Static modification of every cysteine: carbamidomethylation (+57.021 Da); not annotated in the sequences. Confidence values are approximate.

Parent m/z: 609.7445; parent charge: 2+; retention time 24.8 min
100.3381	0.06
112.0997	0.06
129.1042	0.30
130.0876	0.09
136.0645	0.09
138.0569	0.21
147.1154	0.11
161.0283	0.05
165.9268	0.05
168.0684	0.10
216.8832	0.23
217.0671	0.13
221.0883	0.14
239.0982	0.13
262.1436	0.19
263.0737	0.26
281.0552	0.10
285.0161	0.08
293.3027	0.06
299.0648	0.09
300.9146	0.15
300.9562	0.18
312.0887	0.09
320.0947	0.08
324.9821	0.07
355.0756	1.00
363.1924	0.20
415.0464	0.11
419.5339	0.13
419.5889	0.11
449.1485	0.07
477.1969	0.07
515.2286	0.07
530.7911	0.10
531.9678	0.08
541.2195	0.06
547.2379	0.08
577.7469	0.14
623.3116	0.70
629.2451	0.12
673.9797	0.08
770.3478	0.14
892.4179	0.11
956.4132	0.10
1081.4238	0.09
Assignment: M[+15.9949]DGEM[+15.9949]PYTDK, 0.99
PTMs: oxidation on M1 and oxidation on M5 | Error: +13.5 ppm | Matched intensity: 36% | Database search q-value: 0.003 | Protein match: DNA-binding protein (BTBSAS_100025, A0A291BV87) | Taxon: Brochothrix thermosphacta | Measured neutral mass: 1217.474 Da
Peaks accounted for:
- 623.31: y5
- 129.10: y1-H2O
- 263.07: b2
- 363.19: y3
- 262.14: y2
- 770.35: y6
- 577.75: precursor-CH4SO(2+)
- 147.12: y1
- 892.42: y8-CH4SO
- 956.41: y8
- 130.09: y1-NH3
- 320.09: b3

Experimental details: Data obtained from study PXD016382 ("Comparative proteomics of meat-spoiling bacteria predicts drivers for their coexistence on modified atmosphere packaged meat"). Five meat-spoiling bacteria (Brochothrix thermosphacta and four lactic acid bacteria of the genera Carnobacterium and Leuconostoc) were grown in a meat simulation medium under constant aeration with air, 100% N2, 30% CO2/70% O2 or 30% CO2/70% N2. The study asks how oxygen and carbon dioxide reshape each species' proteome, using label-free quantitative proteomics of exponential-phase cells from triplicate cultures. Sample conditions: material: bacterial cells; medium: meat simulation medium; time: exponential growth phase. The digestion used trypsin. The mass spectrometer used was Q Exactive HF-X, with HCD as the fragmentation method.